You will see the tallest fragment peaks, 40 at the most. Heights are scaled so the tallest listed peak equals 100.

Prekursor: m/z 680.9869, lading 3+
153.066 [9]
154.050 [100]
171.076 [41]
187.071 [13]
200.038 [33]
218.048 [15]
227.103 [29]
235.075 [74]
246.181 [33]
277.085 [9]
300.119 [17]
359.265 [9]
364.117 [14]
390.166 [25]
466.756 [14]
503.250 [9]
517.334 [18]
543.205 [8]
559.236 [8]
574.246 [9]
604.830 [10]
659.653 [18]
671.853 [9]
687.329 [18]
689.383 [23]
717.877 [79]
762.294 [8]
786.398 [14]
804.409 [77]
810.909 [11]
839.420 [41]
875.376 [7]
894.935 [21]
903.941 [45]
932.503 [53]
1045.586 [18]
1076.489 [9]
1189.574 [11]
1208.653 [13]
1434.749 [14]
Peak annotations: 246.181 -> y2 +VK, 359.265 -> y3 +L, 517.334 -> y5 +SA, 689.383 -> y7 +GD, 804.409 -> y8 +N(deam), 932.503 -> y9 +K, 466.756 -> y9²⁺, 1045.586 -> y10 +I, 1208.653 -> y11 +Y, 604.830 -> y11²⁺, 1434.749 -> y13 +PE, 717.877 -> y13²⁺, 810.909 -> y15²⁺ +GE, 839.420 -> y16²⁺ +G, 903.941 -> y17²⁺ +E, 235.075 -> b2 +SM(ox), 364.117 -> b3 +E, 786.398 -> y8-H2O, 894.935 -> y17-H2O²⁺, 171.076 -> b2-CH4SO, 300.119 -> b3-CH4SO, 543.205 -> b6-CH4SO, 659.653 -> prec-CH4SO³⁺, 187.071 -> internal EG, 227.103 -> internal EP, 277.085 -> internal M(ox)E, 390.166 -> internal PEY, 503.250 -> internal PEYI
Leading candidate: SM(ox)EGGEPEYIKN(deam)GDSALVK
Probability: 99%
Mods: oxidation on M2 and deamidation on N12; Formula: C86H137N21O34S; Calculated mass: 2039.9358 Da; Intensity explained: 76%; Cleavages seen: 12 of 18; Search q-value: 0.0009

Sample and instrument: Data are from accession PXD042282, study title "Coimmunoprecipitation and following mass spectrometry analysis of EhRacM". organism=Entamoeba histolytica HM-1:IMSS. Enzymatic digestion was performed using trypsin. The instrument was Orbitrap Fusion Lumos.